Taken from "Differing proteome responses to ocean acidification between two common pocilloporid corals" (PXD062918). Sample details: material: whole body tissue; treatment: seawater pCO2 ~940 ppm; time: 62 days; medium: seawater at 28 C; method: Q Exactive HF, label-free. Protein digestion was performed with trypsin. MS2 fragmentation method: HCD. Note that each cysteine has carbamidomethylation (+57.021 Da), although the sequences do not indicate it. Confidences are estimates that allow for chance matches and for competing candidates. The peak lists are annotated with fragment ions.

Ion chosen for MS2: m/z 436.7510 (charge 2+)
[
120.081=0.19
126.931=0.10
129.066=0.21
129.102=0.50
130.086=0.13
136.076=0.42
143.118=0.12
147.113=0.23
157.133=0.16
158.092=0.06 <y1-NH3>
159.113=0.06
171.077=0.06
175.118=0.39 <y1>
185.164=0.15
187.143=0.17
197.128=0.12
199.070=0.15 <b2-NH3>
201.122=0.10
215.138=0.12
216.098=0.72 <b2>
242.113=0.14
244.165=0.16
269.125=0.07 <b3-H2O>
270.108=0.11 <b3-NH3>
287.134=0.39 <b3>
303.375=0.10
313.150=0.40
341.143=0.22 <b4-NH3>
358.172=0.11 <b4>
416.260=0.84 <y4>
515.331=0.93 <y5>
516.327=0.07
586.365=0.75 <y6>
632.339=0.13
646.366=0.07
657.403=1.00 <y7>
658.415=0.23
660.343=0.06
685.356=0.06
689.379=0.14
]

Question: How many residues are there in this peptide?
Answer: The peptide is 9 residues long.

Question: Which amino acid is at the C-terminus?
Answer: That is arginine (R).

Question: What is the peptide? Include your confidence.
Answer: {"TNAAVGIAR": 0.99}

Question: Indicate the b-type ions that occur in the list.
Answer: b2, b3 and b4.

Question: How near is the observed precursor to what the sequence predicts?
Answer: The error is -0.1 ppm, given a calculated m/z of 436.7511.

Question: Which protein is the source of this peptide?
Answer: UDP-glucose:glycoprotein glucosyltransferase 1 (Uggt1, A0A2B4SGG0), residues 534 to 542.

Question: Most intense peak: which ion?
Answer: Peak m/z 657.403 -> y7: the last 7 residues (AAVGIAR), charge 1+.